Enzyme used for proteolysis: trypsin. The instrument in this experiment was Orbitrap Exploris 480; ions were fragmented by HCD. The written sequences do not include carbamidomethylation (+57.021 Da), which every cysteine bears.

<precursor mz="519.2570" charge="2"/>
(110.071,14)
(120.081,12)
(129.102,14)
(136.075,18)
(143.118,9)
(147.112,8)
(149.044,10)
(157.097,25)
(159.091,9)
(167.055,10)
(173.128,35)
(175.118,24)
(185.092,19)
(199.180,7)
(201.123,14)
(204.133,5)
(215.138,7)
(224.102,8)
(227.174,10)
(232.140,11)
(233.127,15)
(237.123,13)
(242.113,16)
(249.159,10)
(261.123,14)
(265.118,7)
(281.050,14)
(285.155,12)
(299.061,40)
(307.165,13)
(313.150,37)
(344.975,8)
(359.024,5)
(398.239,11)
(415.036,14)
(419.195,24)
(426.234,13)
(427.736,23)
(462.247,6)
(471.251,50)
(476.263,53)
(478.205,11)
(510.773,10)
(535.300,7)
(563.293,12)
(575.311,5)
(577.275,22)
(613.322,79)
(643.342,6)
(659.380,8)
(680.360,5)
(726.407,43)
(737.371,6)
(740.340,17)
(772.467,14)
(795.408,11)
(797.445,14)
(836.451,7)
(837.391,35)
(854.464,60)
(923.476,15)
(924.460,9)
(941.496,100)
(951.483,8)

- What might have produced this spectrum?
  TVPYVMDGR
Confidence: secure
Lower-ranked matches: n/a

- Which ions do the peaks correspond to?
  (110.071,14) unknown
(120.081,12) unknown
(129.102,14) unknown
(136.075,18) Imm-Y
(143.118,9) unknown
(147.112,8) unknown
(149.044,10) unknown
(157.097,25) unknown
(159.091,9) unknown
(167.055,10) unknown
(173.128,35) a2
(175.118,24) y1
(185.092,19) unknown
(199.180,7) unknown
(201.123,14) b2
(204.133,5) unknown
(215.138,7) unknown
(224.102,8) unknown
(227.174,10) unknown
(232.140,11) y2
(233.127,15) unknown
(237.123,13) unknown
(242.113,16) unknown
(249.159,10) unknown
(261.123,14) unknown
(265.118,7) unknown
(281.050,14) unknown
(285.155,12) unknown
(299.061,40) unknown
(307.165,13) unknown
(313.150,37) unknown
(344.975,8) unknown
(359.024,5) unknown
(398.239,11) unknown
(415.036,14) unknown
(419.195,24) y7^2
(426.234,13) unknown
(427.736,23) unknown
(462.247,6) unknown
(471.251,50) unknown
(476.263,53) unknown
(478.205,11) y4
(510.773,10) unknown
(535.300,7) unknown
(563.293,12) unknown
(575.311,5) unknown
(577.275,22) y5
(613.322,79) unknown
(643.342,6) unknown
(659.380,8) unknown
(680.360,5) unknown
(726.407,43) unknown
(737.371,6) unknown
(740.340,17) y6
(772.467,14) unknown
(795.408,11) unknown
(797.445,14) unknown
(836.451,7) unknown
(837.391,35) y7
(854.464,60) unknown
(923.476,15) unknown
(924.460,9) unknown
(941.496,100) unknown
(951.483,8) unknown